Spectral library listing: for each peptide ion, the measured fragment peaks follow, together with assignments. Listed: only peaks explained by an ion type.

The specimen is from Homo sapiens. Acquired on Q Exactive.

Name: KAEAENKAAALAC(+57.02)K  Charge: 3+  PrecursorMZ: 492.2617
102.055	46	imm(E)
115.087	54	internal-AA-28
129.102	999	y1-18
130.087	109	y1-17
133.043	54	imm(C(cam))
143.081	43	internal-AA
147.113	172	y1
157.134	45	internal-AL-28
173.092	52	internal-AE-28
183.113	41	b2-17
185.129	42	internal-AL
200.139	24	b2
201.087	60	internal-AE
289.132	24	y2-18
307.143	228	y2
329.181	38	b3
378.180	155	y3
400.218	42	b4
413.212	65	b8-17^2+
421.720	51	b8^2+
457.237	41	b9^2+
473.752	42	y9^2+
486.586	134	precursor-17^3+
486.914	41	precursor-17^3+ M+1
529.259	84	b5
562.301	194	y5
573.799	45	y11^2+
576.308	117	b12-17^2+
625.287	38	b6-18
626.279	76	b6-17
633.334	738	y6
638.311	32	y12^2+
643.306	62	b6
673.841	127	y13^2+
704.377	306	y7
771.396	60	b7
832.457	47	y8
Match confidence: firm, 99%

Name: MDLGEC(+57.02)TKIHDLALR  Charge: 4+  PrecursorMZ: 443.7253
133.043	71	imm(C(cam))
143.117	33	internal-LG-28
158.092	35	y1-17
159.076	131	internal-GE-28
171.113	67	internal-LG
175.118	193	y1
187.071	88	internal-GE
201.123	999	internal-DL-28
219.079	124	a2
229.117	147	internal-DL
230.149	71	internal-TK
247.074	187	b2
262.085	42	internal-C(+57.02)T
286.139	44	internal-DLG
288.201	67	y2
347.100	70	internal-GEC(+57.02)
359.239	195	y3
362.707	112	y6^2+
390.180	32	internal-C(+57.02)TK
409.557	39	y10^3+
419.249	42	y7^2+
471.580	144	y12^3+
472.322	319	y4
483.294	77	y8^2+
503.264	35	internal-C(+57.02)TKI
509.276	74	y13^3+
533.821	123	y9^2+
587.349	345	y5
605.327	59	y10-17^2+
613.834	293	y10^2+
669.348	51	y11-18^2+
678.358	83	y11^2+
697.862	57	y12-18^2+
706.867	829	y12^2+
724.407	445	y6
837.491	316	y7
965.586	71	y8
1066.635	60	y9
Match confidence: firm, 99%